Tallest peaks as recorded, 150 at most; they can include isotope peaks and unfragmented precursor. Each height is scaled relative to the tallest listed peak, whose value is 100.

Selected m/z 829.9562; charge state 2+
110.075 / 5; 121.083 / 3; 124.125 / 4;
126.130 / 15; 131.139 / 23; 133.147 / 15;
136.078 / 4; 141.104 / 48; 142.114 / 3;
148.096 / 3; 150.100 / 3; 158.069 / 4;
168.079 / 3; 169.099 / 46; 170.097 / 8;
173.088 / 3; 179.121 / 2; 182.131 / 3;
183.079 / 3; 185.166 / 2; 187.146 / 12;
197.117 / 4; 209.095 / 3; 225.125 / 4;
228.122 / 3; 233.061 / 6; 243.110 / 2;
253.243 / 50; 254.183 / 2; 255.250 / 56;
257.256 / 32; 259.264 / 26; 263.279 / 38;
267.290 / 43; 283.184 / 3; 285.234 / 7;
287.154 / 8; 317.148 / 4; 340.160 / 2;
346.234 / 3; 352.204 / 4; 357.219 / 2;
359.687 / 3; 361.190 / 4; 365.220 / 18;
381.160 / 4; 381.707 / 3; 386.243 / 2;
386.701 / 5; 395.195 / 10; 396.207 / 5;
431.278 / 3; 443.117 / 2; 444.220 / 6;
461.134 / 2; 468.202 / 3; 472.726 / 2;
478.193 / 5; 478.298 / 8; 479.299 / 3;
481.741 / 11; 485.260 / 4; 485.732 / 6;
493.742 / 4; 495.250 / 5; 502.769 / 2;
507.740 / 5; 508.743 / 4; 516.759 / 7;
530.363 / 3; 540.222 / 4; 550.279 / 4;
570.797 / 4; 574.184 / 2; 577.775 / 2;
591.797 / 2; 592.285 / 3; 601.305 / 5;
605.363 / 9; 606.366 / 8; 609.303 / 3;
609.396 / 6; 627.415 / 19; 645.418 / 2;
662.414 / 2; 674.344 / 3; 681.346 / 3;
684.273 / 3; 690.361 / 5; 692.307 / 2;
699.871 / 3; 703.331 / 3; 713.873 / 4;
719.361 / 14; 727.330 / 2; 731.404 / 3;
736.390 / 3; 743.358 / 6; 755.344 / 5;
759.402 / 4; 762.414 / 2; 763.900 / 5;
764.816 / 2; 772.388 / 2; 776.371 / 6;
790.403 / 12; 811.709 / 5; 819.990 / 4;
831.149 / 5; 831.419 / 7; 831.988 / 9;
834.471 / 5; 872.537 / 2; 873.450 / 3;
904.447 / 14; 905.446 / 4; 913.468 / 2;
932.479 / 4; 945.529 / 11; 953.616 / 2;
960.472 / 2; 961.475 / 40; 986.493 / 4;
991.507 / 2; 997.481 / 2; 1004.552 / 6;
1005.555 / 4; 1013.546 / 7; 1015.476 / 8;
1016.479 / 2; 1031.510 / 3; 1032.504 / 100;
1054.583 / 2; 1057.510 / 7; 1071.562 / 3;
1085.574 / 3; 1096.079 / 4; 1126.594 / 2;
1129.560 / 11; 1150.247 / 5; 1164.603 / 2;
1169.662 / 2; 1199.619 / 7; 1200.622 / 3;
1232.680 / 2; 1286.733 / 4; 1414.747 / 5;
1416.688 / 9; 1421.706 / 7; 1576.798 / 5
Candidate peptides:
#1 [TMTpro]-GNENANGAPAITLL: confident
Precursor error: +1.1 ppm | Intensity explained: 26% | Observed mass: 1657.898 Da
Assignments:
reporter ion: 126.130
reporter ion: 131.139
reporter ion: 133.147
int. ANG: 243.110
int. NGAP: 340.160
y3: 346.234
y5: 530.363
y6-H2O: 609.396
y6: 627.415
b4: 719.361
a5: 762.414
b5-H2O: 772.388
b5: 790.403
b6: 904.447
b6 isotope: 905.446
b7: 961.475
b8-NH3: 1015.476
b8-NH3 isotope: 1016.479
b8: 1032.504
y11: 1054.583
b9: 1129.560
b12: 1414.747

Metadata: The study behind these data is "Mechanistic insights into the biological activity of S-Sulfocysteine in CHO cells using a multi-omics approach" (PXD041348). The sample was taken from Cricetulus griseus. Recorded for this sample: run type: fraction series; strain: CHO-K1 GS; material: cells; extract: tryptic peptides, high pH reversed-phase fraction; fraction: fraction 2. Protein cleavage by trypsin. The data come from timsTOF Pro.